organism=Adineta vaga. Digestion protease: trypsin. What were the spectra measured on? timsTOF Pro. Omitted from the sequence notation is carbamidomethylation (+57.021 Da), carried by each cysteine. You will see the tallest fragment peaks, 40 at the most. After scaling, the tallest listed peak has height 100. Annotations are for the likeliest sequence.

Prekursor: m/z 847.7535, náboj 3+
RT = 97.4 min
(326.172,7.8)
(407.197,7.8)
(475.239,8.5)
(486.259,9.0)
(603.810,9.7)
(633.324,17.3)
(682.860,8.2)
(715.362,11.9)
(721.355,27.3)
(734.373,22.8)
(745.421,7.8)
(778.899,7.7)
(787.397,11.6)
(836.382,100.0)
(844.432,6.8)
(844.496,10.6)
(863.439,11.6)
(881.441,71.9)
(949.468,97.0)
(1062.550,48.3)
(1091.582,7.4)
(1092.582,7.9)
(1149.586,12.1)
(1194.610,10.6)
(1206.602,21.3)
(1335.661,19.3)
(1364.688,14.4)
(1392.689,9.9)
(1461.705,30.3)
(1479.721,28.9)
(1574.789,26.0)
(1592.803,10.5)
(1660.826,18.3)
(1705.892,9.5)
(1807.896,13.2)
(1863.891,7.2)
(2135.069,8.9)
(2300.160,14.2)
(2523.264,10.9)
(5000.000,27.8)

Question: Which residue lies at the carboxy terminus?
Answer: It is lysine (K).

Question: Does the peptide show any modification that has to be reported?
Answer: No modification to report.

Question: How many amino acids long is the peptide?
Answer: 21 amino acid residues.

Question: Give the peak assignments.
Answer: 326.172 [internal PLD], 407.197 [y(3)], 475.239 [y(8)^2], 486.259 [b(4)], 603.810 [b(10)^2], 633.324 [b(5)], 721.355 [y(6)], 734.373 [b(6)], 836.382 [y(7)], 844.432 [b(14)-H2O^2], 863.439 [b(7)-H2O], 881.441 [b(7)], 949.468 [y(8)], 1062.550 [y(9)], 1091.582 [b(9)], 1092.582 [b(9)+i], 1149.586 [y(10)], 1206.602 [b(10)], 1335.661 [y(11)], 1364.688 [a(11)], 1392.689 [b(11)], 1461.705 [b(12)-H2O], 1479.721 [b(12)], 1574.789 [b(13)-H2O], 1592.803 [b(13)], 1660.826 [y(14)], 1705.892 [b(14)], 1807.896 [y(15)], 2135.069 [b(18)]

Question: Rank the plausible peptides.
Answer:
- KEDLFTFPLDWSLLDSNLMEK (99%)

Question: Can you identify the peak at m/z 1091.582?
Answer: m/z 1091.582 = b(9); the first 9 residues (KEDLFTFPL), charge 1+.

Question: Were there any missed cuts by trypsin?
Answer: The sequence shows 1: after K1.

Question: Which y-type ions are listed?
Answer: y3, y6, y7, y8, y9, y10, y11, y14 and y15.